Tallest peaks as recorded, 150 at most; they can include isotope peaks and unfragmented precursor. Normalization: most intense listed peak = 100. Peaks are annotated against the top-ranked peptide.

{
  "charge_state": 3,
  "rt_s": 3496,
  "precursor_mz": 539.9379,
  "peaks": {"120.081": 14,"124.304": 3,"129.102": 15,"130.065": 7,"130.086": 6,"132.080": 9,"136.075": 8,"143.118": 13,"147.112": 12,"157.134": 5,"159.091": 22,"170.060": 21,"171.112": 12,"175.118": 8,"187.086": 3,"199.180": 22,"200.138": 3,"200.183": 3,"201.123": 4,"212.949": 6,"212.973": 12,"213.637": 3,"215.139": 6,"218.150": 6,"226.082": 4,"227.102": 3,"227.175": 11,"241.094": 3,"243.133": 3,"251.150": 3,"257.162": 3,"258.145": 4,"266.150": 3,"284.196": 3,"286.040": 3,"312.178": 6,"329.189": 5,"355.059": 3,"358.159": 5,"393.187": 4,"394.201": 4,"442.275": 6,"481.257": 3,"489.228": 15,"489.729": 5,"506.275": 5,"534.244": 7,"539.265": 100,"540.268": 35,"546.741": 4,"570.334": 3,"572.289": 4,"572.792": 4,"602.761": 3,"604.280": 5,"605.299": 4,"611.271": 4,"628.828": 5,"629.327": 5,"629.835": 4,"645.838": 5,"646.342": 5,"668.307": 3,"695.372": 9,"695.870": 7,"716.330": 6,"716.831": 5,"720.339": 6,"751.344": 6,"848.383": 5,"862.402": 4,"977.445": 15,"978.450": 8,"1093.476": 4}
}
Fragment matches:
* 175.118 = y1
* 312.178 = y2
* 604.280 = y4
* 751.344 = y5
* 977.445 = y7
* 489.228 = y7++
* 546.741 = y8++
* 171.112 = b2
* 284.196 = b3
* 143.118 = a2
* 358.159 = int. LED
* 120.081 = Imm-F
* 136.075 = Imm-Y
* 489.729 = y7++ isotope
* 978.450 = y7 isotope
Proposed peptide: VAILEDPEFYEHR, strong, 90%
PTMs: none; Elemental formula: C74H108N18O23; Backbone bonds with an ion: 8 of 12; Protein match: 3'-phosphoadenosine 5'-phosphosulfate synthase 2 (PAPSS2, A0AAA9SQ55); Residues: 331-343; Species: Bos taurus; Residues the ladder does not order: V1-A2, L4-E5, P7-E8, Y10-E11

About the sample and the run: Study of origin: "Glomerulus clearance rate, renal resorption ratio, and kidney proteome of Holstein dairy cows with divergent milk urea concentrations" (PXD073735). Source species: Bos taurus. Experimental condition: strain: German Holstein; material: kidney cortex and medulla; medium: total mixed ration, 15% crude protein. Cleaved with trypsin. Instrument for these spectra: Q Exactive HF.